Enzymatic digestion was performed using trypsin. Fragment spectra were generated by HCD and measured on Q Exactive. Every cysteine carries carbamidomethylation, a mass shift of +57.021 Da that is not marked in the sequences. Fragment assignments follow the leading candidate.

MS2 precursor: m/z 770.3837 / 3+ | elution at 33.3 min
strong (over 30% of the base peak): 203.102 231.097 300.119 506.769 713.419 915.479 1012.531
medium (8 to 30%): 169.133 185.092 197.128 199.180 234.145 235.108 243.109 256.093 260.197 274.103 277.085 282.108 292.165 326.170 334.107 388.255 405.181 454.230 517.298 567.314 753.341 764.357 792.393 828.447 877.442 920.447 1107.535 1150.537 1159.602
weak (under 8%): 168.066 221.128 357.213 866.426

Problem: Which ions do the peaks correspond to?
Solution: {"169.133": "int PV-28", "185.092": "int PS", "197.128": "int PV", "203.102": "a2", "231.097": "b2", "243.109": "int NQ", "256.093": "int GTD-18", "260.197": "y2", "274.103": "int GTD", "282.108": "int PSD-18", "292.165": "int YK", "300.119": "int PSD", "326.170": "int PVE", "357.213": "y6^2", "388.255": "y3", "454.230": "int PVEQ", "506.769": "y9^2", "517.298": "y4", "567.314": "int PVEQL", "713.419": "y6", "764.357": "b6", "828.447": "y7", "877.442": "b7", "915.479": "y8", "1012.531": "y9", "1150.537": "b10", "1159.602": "y10"}

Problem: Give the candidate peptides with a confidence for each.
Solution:
  TEYKNQLGTDFPSDPVEQLK: firm

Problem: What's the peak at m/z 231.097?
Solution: That's b2 at m/z 231.097, in other words the first 2 residues (TE), charge 1+.

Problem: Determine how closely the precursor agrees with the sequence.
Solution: The m/z should be 770.3814 in theory, so the error is +3.0 ppm.

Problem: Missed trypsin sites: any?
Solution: After K4; 1 in total.